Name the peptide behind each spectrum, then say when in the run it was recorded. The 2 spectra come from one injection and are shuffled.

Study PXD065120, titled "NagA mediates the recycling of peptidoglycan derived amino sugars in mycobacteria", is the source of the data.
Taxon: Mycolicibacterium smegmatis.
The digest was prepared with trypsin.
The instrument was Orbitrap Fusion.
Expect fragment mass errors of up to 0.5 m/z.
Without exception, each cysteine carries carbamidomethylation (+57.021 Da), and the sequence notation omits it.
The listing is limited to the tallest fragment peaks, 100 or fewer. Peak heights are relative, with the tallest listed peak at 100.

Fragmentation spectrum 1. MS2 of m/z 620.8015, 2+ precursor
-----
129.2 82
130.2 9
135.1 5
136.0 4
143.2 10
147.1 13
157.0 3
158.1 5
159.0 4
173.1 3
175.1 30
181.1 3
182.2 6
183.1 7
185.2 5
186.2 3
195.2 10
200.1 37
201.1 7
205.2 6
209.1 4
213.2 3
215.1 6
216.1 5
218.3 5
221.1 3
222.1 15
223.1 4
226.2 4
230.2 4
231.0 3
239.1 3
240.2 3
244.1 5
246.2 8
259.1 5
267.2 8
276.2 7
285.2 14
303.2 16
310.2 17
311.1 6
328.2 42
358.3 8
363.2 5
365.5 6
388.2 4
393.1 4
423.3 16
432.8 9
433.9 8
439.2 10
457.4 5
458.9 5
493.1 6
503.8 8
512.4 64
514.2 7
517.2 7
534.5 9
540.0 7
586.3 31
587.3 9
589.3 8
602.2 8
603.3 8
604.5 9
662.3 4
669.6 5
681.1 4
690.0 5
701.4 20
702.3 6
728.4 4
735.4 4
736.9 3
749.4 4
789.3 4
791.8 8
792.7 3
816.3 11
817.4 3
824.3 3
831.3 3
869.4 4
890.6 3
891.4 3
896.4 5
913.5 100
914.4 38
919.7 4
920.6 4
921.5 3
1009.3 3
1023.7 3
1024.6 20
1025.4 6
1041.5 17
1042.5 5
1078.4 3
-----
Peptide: AKQPDDYFTR
How sure: 0.99
Assigned peaks: 158.1 y(1)-NH3+; 175.1 y(1)+; 182.2 b(2)-H2O+; 183.1 b(2)-NH3+; 200.1 b(2)+; 276.2 y(2)+; 310.2 b(3)-H2O+; 328.2 b(3)+; 423.3 y(3)+; 512.4 y(8)-H2O++ or a(5)+; 586.3 y(4)+; 587.3 y(4)+ M+1; 701.4 y(5)+; 702.3 y(5)+ M+1; 816.3 y(6)+; 817.4 y(6)+ M+1; 896.4 y(7)-NH3+; 913.5 y(7)+; 914.4 y(7)+ M+1; 1041.5 y(8)+; 1042.5 y(8)+ M+1
RT (min): 29.0

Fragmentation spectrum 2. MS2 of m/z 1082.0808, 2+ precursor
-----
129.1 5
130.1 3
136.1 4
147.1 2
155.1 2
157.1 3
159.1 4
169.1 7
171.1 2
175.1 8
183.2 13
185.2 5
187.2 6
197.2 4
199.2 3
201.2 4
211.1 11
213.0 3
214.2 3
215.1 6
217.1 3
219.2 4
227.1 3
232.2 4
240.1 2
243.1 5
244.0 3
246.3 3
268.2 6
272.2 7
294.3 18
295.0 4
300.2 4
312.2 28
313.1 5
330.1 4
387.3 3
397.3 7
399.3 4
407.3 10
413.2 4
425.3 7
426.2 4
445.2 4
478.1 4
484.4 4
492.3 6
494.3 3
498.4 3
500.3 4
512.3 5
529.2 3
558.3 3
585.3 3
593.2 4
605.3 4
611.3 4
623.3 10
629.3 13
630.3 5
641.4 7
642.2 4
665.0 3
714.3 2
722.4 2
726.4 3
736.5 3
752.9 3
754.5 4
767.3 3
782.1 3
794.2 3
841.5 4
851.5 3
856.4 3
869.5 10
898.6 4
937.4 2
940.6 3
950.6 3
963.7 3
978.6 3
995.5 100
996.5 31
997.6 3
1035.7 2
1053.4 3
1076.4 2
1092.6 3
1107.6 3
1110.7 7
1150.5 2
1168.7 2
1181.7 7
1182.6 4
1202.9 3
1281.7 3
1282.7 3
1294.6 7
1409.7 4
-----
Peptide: PLTISELDLADPGPDELLVR
How sure: 0.99
Assigned peaks: 157.1 y(1)-H2O+; 175.1 y(1)+; 183.2 a(2)+; 211.1 b(2)+; 294.3 b(3)-H2O+; 312.2 b(3)+; 387.3 y(3)+; 397.3 a(4)+; 407.3 b(4)-H2O+; 425.3 b(4)+; 484.4 a(5)+; 494.3 b(5)-H2O+; 512.3 b(5)+; 623.3 b(6)-H2O+; 629.3 y(5)+; 630.3 y(5)+ M+1; 641.4 b(6)+; 642.2 b(6)+ M+1; 736.5 b(7)-H2O+; 754.5 b(7)+; 851.5 b(8)-H2O+; 869.5 b(8)+; 898.6 y(8)+; 978.6 y(9)-NH3+; 995.5 y(9)+; 996.5 y(9)+ M+1; 1035.7 b(10)-H2O+; 1092.6 y(10)-H2O+; 1110.7 y(10)+; 1150.5 b(11)-H2O+; 1168.7 b(11)+; 1409.7 y(13)+
RT (min): 104.8